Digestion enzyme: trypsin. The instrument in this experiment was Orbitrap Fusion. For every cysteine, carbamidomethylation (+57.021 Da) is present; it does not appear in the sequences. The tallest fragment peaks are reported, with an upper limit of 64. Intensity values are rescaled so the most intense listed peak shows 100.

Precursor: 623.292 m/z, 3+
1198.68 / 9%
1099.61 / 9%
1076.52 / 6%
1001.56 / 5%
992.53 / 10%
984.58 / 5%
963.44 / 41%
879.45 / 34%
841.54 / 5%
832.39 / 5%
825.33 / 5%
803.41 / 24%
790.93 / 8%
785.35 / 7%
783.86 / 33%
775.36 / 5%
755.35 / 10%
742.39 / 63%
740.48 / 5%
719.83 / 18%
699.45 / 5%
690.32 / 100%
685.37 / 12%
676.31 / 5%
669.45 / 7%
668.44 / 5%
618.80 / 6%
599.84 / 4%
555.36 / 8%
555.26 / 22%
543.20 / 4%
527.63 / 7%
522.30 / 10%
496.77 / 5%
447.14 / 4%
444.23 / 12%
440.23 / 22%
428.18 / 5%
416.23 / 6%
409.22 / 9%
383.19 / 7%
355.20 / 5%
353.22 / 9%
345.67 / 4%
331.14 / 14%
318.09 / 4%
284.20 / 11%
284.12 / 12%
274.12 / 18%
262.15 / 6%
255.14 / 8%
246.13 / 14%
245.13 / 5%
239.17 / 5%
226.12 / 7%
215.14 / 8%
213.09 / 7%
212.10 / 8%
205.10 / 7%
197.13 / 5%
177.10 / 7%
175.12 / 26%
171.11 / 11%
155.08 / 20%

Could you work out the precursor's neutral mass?
That works out to 1866.854 Da: (m/z − 1.00728) × 3.

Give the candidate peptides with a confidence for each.
* FGPGASDDELHGYLFSR [high, 99%]

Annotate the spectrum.
y1 (175.12); a2 (177.10); b2 (205.10); internal GPG (212.10); internal PGA (226.12); y2-17 (245.13); y2 (262.15); internal SDD (318.09); y3 (409.22); y7^2 (440.23); internal SDDE (447.14); y8^2 (496.77); y4 (522.30); internal PGASDD (543.20); y15^3 (555.26); y10^2 (618.80); y11^2 (676.31); y5 (685.37); y12^2 (719.83); y6 (742.39); y13^2 (755.35); y14-17^2 (775.36); y14^2 (783.86); y15^2 (832.39); y7 (879.45); y8 (992.53)